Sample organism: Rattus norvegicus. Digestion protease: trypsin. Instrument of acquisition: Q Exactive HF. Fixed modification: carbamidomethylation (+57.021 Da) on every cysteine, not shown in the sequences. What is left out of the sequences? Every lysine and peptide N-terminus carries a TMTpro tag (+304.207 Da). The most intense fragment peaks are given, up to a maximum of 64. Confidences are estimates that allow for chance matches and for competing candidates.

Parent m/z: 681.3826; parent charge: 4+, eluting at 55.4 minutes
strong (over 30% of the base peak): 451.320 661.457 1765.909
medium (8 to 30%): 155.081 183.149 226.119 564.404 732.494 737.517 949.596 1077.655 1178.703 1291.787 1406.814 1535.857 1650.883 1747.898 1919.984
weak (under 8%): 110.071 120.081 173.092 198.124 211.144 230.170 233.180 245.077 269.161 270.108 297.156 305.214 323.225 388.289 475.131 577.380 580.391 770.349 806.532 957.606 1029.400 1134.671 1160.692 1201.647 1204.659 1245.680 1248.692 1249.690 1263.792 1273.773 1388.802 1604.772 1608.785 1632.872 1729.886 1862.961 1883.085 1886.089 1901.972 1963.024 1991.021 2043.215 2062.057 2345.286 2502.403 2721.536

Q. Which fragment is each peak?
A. 1765.909 = b10, 661.457 = y3, 451.320 = y1, 1406.814 = b7, 564.404 = y2, 1650.883 = b9, 1919.984 = b12, 1291.787 = b6, 1747.898 = b10-18, 1178.703 = b5, 737.517 = b1, 949.596 = b3, 1077.655 = b4, 1535.857 = b8, 155.081 = PG internal, 183.149 = PL-28 internal, 732.494 = y4, 226.119 = PGA internal, 1991.021 = b13, 1901.972 = b12-18, 1160.692 = b5-18, 305.214 = whole tag, 1273.773 = b6-18, 1263.792 = a6, 297.156 = PGAA internal, 1632.872 = b9-18, 1963.024 = a13, 1862.961 = b11, 211.144 = PL internal, 2062.057 = b14, 1388.802 = b7-18, 245.077 = DE internal, 957.606 = y7, 270.108 = DPG internal, 475.131 = DEDD internal

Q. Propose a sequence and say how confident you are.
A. KPDQTLDEDDPGAAPLK (99%)

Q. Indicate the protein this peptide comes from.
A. Basigin (Bsg, P26453), residues 353 to 369.

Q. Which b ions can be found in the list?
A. b1, b3, b4, b5, b6, b7, b8, b9, b10, b11, b12, b13 and b14.

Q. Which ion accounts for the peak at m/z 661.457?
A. At m/z 661.457: y3, corresponding to the last 3 residues (PLK), charge 1+.